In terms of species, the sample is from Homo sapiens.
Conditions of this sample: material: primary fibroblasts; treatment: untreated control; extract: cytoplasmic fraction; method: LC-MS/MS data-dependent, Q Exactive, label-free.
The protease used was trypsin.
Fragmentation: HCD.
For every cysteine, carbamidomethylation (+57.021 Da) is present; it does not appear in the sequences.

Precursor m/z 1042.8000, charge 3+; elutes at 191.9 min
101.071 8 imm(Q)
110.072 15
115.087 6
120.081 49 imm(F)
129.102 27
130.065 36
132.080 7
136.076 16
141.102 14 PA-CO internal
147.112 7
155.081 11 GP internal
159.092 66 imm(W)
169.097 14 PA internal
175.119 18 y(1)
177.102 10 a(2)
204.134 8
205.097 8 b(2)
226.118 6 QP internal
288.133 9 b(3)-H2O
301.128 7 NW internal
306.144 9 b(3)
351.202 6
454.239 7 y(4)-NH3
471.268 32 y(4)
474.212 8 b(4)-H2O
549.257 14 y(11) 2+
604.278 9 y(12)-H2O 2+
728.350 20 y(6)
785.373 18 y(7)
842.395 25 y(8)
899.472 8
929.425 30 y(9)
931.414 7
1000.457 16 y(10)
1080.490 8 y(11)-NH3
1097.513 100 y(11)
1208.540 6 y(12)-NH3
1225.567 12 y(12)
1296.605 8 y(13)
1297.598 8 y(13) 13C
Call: GFTWTTGDQDTAFTNWAQPASGGPCPAQR at M+1
ID confidence: 90%
Molecular formula: C136H193N39O45S | Calculated mass: 3124.3733 Da | Share of listed intensity explained: 79% | Source protein: Endosialin (CD248, Q9HCU0) | Protein positions: 102-130 | Protein's organism: Homo sapiens | Measured neutral mass: 3125.378 Da (M+1 peak) | Order not fixed by the main ion series: G1-F2, W4-W16, P24-C25, P26-Q28